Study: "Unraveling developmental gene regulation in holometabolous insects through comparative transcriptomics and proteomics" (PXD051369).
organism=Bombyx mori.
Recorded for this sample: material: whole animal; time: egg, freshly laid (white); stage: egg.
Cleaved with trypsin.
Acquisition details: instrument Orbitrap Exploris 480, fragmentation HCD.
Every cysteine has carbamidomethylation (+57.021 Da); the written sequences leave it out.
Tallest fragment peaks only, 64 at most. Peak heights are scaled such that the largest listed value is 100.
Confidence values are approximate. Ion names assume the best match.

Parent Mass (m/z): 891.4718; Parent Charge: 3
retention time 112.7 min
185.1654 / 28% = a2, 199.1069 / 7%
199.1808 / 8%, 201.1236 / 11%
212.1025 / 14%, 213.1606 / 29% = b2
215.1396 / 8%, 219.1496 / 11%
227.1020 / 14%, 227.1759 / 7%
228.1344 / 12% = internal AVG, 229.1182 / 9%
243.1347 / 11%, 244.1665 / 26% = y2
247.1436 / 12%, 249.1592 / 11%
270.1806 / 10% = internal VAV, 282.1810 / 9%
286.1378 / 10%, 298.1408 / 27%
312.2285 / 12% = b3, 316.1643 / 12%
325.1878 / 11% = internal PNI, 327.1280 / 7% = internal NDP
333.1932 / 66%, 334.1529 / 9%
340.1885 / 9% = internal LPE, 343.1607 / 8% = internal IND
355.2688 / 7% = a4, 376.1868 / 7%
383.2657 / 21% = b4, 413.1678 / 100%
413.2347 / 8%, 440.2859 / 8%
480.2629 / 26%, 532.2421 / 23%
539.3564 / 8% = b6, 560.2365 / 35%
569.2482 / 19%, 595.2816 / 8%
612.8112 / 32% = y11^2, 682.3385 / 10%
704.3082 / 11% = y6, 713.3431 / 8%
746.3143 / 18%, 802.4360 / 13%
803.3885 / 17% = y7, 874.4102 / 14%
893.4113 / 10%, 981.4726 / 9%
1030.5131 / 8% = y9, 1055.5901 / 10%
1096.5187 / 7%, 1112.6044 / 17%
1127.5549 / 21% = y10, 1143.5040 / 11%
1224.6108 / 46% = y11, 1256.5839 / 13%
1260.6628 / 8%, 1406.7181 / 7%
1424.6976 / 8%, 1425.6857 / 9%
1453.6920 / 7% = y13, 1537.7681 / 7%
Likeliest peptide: VIVAVGIDLPEINDPPNIVTDDEPK, 0.90
Mods: none; Elemental formula: C119H194N28O41; Monoisotopic mass: 2671.3956 Da; Mass error: -0.8 ppm; Bonds covered: 11 of 24; Species: Bombyx mori; Measured neutral mass: 2671.394 Da